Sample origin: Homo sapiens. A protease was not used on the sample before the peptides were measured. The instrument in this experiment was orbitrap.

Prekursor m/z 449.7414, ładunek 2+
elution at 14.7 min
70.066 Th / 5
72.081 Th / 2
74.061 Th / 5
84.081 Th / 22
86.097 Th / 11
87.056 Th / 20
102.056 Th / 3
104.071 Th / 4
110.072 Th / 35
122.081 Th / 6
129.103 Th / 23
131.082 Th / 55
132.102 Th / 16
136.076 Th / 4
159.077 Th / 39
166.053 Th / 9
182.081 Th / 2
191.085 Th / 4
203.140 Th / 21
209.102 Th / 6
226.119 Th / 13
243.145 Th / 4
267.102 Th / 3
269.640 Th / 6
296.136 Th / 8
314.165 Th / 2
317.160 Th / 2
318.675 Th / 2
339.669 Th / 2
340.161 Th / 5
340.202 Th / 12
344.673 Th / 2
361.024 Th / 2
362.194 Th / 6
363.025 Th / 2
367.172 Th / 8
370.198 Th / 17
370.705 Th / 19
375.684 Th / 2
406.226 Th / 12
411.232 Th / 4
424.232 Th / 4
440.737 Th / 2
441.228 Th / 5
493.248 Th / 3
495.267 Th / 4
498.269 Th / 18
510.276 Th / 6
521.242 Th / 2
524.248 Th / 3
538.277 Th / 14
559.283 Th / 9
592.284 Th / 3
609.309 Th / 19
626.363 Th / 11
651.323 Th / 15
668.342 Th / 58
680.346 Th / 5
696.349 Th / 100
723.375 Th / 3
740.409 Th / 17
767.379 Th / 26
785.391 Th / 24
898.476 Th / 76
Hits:
* SANKSAHAL (99%)
Mods: none; Elemental formula: C37H63N13O13; Calculated mass: 897.4668 Da; Mass error: +1.6 ppm; Cleavages seen: 8 of 8; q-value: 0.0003; From protein: Adenylate cyclase type 9 (ADCY9, O60503); Position in protein: 407-415; Organism: Homo sapiens; Measured neutral mass: 897.468 Da; Stretches of unproven order: none
Ion assignments:
70.066 Th / 5 = n/a
72.081 Th / 2 = n/a
74.061 Th / 5 = n/a
84.081 Th / 22 = immonium K-NH3
86.097 Th / 11 = immonium L/I
87.056 Th / 20 = immonium N
102.056 Th / 3 = n/a
104.071 Th / 4 = n/a
110.072 Th / 35 = immonium H
122.081 Th / 6 = n/a
129.103 Th / 23 = n/a
131.082 Th / 55 = a2
132.102 Th / 16 = y1
136.076 Th / 4 = n/a
159.077 Th / 39 = b2
166.053 Th / 9 = n/a
182.081 Th / 2 = n/a
191.085 Th / 4 = n/a
203.140 Th / 21 = y2
209.102 Th / 6 = int. AH
226.119 Th / 13 = n/a
243.145 Th / 4 = int. NK
267.102 Th / 3 = n/a
269.640 Th / 6 = n/a
296.136 Th / 8 = int. SAH
314.165 Th / 2 = n/a
317.160 Th / 2 = n/a
318.675 Th / 2 = n/a
339.669 Th / 2 = b7-H2O²⁺
340.161 Th / 5 = b7-NH3²⁺
340.202 Th / 12 = y3
344.673 Th / 2 = n/a
361.024 Th / 2 = n/a
362.194 Th / 6 = y7-NH3²⁺
363.025 Th / 2 = n/a
367.172 Th / 8 = int. SAHA
370.198 Th / 17 = n/a
370.705 Th / 19 = y7²⁺
375.684 Th / 2 = b8-NH3²⁺
406.226 Th / 12 = y8²⁺
411.232 Th / 4 = y4
424.232 Th / 4 = int. KSAH
440.737 Th / 2 = precursor-H2O²⁺
441.228 Th / 5 = precursor-NH3²⁺
493.248 Th / 3 = n/a
495.267 Th / 4 = n/a
498.269 Th / 18 = y5
510.276 Th / 6 = n/a
521.242 Th / 2 = n/a
524.248 Th / 3 = n/a
538.277 Th / 14 = n/a
559.283 Th / 9 = b6
592.284 Th / 3 = n/a
609.309 Th / 19 = n/a
626.363 Th / 11 = y6
651.323 Th / 15 = n/a
668.342 Th / 58 = n/a
680.346 Th / 5 = n/a
696.349 Th / 100 = b7
723.375 Th / 3 = y7-NH3
740.409 Th / 17 = y7
767.379 Th / 26 = b8
785.391 Th / 24 = n/a
898.476 Th / 76 = precursor